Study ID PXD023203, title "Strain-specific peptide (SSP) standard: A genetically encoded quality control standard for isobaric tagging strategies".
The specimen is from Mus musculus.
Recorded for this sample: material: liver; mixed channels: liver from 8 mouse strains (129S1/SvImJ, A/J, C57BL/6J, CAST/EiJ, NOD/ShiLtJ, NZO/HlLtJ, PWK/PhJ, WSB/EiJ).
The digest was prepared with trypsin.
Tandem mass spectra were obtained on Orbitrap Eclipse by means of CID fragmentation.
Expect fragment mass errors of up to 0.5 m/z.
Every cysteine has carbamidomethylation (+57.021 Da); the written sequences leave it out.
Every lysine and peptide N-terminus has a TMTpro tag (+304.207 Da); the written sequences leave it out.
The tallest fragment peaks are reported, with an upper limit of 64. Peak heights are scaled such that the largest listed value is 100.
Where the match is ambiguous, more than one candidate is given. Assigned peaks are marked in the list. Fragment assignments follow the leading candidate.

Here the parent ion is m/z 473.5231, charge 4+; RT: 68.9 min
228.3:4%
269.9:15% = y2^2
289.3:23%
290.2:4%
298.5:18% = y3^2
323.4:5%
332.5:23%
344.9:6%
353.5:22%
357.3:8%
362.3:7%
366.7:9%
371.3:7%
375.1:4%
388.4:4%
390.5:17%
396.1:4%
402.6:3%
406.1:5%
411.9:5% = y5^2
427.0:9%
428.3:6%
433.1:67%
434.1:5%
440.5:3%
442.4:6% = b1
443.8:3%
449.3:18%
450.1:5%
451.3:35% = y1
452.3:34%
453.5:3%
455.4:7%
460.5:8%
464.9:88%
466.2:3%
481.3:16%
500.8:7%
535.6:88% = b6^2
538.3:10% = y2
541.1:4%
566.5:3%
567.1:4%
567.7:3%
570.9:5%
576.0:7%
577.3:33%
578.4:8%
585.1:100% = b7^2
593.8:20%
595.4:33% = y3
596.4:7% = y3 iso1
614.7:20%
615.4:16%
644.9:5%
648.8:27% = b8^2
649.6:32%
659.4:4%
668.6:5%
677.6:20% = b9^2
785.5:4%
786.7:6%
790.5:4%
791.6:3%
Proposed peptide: HLWNVDVQGSK - 99%
Intensity explained: 37%; Bonds covered: 6 of 10; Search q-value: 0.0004; Organism: Mus musculus; Order not shown by the fragments: L2-D6